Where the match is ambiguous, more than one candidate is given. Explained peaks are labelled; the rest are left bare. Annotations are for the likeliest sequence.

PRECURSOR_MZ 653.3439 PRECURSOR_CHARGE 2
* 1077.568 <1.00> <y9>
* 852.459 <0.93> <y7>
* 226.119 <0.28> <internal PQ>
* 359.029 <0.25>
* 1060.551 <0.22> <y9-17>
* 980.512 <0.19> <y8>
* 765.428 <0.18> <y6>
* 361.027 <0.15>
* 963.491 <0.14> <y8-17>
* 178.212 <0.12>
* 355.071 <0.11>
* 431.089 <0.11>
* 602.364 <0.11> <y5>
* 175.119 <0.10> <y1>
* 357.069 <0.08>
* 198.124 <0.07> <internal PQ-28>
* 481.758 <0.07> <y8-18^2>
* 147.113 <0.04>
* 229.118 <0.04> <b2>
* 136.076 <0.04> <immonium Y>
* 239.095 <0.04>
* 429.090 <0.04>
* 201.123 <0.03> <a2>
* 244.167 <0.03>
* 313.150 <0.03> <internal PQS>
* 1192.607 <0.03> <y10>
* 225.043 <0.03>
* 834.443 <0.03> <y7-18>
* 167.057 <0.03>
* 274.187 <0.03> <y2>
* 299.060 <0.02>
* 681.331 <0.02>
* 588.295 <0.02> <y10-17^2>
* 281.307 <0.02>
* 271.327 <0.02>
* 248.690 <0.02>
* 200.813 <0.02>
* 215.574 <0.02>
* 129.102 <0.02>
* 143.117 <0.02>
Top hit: IDPQSYTNLVR
Estimated confidence: 99%
Other contenders: none
Modified residues: none; Chemical formula: C57H92N16O19; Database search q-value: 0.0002; Taxon: Trichoplusia ni; Stretches of unproven order: T7-L9

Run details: Species in the dataset: Spodoptera frugiperda and Trichoplusia ni. The protein sample was treated with trypsin for digestion. Note that fragments of known charge are reported as if singly charged.